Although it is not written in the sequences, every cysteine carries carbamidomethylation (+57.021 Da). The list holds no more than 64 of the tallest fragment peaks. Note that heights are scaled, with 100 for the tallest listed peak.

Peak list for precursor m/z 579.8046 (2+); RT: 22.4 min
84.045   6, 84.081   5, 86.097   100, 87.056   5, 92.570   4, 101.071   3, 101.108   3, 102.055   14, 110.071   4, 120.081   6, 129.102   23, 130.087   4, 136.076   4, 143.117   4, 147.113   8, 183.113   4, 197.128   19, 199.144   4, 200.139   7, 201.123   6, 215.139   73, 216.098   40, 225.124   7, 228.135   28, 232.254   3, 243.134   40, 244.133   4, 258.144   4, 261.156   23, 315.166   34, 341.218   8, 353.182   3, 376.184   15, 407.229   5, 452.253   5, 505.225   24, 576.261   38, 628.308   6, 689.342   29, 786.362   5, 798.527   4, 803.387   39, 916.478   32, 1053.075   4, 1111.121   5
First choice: ELLNLAEN(+0.98)NK
How sure: 0.95
Alternatives: n/a
Mods: deamidation on N8; Molecular formula: C49H83N13O19; From protein: Deoxyribonuclease TATDN1 (TATDN1, Q6P1N9); Residues: 95-104; Species: Homo sapiens; Order not shown by the fragments: E1-L2
Marked peaks: Imm-E-H2O = 84.045 | Imm-K-NH3 = 84.081 | Imm-L/I = 86.097 | Imm-N = 87.056 | Imm-K = 101.108 | a1 = 102.055 | y1-H2O = 129.102 | y1-NH3 = 130.087 | y1 = 147.113 | internal-LN-CO = 200.139 | a2 = 215.139 | b2-H2O = 225.124 | internal-LN = 228.135 | b2 = 243.134 | y2-NH3 = 244.133 | y2 = 261.156 | internal-LLN = 341.218 | y3 = 376.184 | b4-H2O = 452.253 | y4 = 505.225 | y5 = 576.261 | y6 = 689.342 | y7-NH3 = 786.362 | y7 = 803.387 | y8 = 916.478

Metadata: The specimen is from Homo sapiens. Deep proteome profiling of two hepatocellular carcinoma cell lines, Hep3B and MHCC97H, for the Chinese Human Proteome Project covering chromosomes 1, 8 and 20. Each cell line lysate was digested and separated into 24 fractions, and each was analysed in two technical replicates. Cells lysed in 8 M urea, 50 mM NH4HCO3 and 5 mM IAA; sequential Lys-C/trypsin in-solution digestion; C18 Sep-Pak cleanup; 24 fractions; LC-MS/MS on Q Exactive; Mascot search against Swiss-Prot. Recorded for this sample: run type: fraction series; strain: MHCC97H; material: cells; health: hepatocellular carcinoma; method: Q Exactive, data-dependent LC-MS/MS; fraction: fraction 21. Precursors were fragmented using HCD.